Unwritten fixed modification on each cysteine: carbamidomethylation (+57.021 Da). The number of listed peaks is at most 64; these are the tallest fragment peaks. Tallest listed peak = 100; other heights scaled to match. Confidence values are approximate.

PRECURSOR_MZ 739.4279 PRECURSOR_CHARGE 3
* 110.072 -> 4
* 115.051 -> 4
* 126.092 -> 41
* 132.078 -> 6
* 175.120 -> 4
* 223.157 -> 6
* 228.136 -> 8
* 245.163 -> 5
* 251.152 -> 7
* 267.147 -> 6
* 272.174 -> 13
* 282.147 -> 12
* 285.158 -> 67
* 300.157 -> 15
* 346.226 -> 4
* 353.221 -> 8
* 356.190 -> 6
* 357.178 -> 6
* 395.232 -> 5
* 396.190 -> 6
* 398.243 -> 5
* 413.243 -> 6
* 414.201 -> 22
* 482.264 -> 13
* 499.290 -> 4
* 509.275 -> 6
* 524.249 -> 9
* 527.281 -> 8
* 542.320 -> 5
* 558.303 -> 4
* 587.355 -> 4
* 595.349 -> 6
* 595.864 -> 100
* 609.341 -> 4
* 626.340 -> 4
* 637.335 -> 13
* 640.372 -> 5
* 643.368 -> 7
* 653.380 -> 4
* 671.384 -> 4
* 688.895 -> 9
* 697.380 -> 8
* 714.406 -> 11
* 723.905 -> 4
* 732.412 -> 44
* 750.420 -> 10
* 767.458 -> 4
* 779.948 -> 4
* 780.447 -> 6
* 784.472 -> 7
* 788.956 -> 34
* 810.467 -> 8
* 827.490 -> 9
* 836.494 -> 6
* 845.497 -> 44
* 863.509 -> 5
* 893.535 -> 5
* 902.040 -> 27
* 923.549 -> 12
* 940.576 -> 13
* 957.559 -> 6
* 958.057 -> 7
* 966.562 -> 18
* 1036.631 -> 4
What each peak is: immonium H (110.072) | int(GG) (115.051) | y1 (175.120) | int(HI-CO) (223.157) | int(HI) (251.152) | b3-H2O (267.147) | y2 (272.174) | b3 (285.158) | b4-H2O (396.190) | b4 (414.201) | a5 (499.290) | b5-H2O (509.275) | b5 (527.281) | y5 (542.320) | y11-NH3^2 (587.355) | y11^2 (595.864) | y6-NH3 (626.340) | b6 (640.372) | y6 (643.368) | y12^2 (653.380) | y13^2 (688.895) | y7-NH3 (697.380) | y7 (714.406) | y14-NH3^2 (723.905) | y14^2 (732.412) | y15-H2O^2 (779.948) | y15-NH3^2 (780.447) | y15^2 (788.956) | y8-NH3 (810.467) | y8 (827.490) | y16-H2O^2 (836.494) | y16^2 (845.497) | y17-NH3^2 (893.535) | y17^2 (902.040) | y9-NH3 (923.549) | y9 (940.576) | y18-H2O^2 (957.559) | y18-NH3^2 (958.057) | y18^2 (966.562) | y10-NH3 (1036.631)
First choice: (ac)-GGKEILLSADHIIIATGGRPR (0.98)
Formula: C97H166N30O29
Monoisotopic mass: 2215.2437 Da
Share of listed intensity explained: 73%
Backbone bonds with an ion: 15 of 20
Protein's organism: Homo sapiens
Neutral mass: 2215.262 Da

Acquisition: Species: Homo sapiens. The sample was digested using trypsin. Tandem mass spectra were obtained by HCD.